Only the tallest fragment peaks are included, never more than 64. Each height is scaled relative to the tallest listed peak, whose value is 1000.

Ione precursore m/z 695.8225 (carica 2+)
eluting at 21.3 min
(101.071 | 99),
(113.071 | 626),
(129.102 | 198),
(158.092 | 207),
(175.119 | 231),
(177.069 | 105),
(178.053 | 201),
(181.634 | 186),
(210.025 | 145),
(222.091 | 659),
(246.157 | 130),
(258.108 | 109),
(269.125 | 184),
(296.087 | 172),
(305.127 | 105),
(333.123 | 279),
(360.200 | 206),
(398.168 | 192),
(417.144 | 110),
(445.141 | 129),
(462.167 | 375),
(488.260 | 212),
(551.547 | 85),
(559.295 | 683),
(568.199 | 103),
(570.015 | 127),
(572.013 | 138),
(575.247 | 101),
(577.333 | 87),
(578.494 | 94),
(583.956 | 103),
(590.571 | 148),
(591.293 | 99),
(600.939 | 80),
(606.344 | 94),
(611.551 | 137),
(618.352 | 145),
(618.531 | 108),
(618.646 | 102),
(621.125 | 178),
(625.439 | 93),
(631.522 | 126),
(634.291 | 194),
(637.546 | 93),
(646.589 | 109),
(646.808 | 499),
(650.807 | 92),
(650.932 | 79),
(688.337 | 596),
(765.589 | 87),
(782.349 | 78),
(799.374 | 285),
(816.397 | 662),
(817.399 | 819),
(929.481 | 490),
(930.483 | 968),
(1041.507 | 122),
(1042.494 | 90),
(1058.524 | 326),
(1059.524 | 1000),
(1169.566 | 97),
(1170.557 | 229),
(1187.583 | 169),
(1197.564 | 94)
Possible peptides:
1. (+57.02)-M(+15.99)QELQEAQNAR - likely, 75%
Matched peaks: 175.119 -> y1, 246.157 -> y2, 360.200 -> y3, 488.260 -> y4, 559.295 -> y5, 688.337 -> y6, 816.397 -> y7, 929.481 -> y8, 1058.524 -> y9, 333.123 -> b2, 462.167 -> b3, 575.247 -> b4, 158.092 -> y1-NH3, 799.374 -> y7-NH3, 1041.507 -> y9-NH3, 1169.566 -> y10-NH3, 269.125 -> b2-CH4SO, 398.168 -> b3-CH4SO, 445.141 -> b3-NH3, 177.069 -> a1, 305.127 -> a2, 101.071 -> imm. Q

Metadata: The sample originates from Mus musculus. Experimental condition: material: keratinocytes; genotype: Cre-inducible TurboID-MAP3K1 transgenic. The sample was digested using trypsin. For these measurements the instrument was Orbitrap Eclipse and fragmentation was done by HCD.